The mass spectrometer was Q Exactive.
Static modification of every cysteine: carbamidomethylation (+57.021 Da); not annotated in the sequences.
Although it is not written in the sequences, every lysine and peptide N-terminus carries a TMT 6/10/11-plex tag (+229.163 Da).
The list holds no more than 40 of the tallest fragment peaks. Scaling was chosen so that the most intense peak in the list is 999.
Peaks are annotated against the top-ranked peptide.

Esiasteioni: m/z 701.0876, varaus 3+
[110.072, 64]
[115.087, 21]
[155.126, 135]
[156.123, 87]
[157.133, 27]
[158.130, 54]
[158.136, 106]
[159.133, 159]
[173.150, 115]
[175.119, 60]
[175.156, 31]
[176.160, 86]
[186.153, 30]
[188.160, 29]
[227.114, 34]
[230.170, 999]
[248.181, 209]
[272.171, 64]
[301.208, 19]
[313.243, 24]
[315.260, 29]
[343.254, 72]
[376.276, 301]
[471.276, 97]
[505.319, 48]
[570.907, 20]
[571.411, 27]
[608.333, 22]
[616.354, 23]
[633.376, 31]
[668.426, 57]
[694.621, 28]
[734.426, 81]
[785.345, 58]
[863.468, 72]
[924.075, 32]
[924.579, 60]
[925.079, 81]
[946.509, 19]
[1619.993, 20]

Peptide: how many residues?
The peptide has 9 residues.

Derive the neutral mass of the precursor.
Using (m/z − 1.00728) × 3, the mass is 2100.241 Da.

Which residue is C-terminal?
Residue: lysine (K).

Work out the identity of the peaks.
230.170 (intact tag) | 315.260 (a1) | 343.254 (b1) | 376.276 (y1) | 505.319 (y2) | 570.907 (b4-H3PO4²⁺) | 571.411 (b4-H3PO4²⁺ iso1) | 616.354 (y3-NH3) | 633.376 (y3) | 668.426 (parent-H3PO4³⁺) | 734.426 (y4) | 863.468 (y5) | 946.509 (y6-H3PO4)

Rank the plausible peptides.
LKKT(+79.97)ETQEK
Confidence: high, 99%

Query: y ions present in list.
y1, y2, y3, y4 and y5.

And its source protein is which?
Thymosin beta-4, Y-chromosomal (TMSB4Y, O14604), residues 18 to 26; the same sequence is also encoded elsewhere (other genes: 2).

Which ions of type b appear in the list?
b1.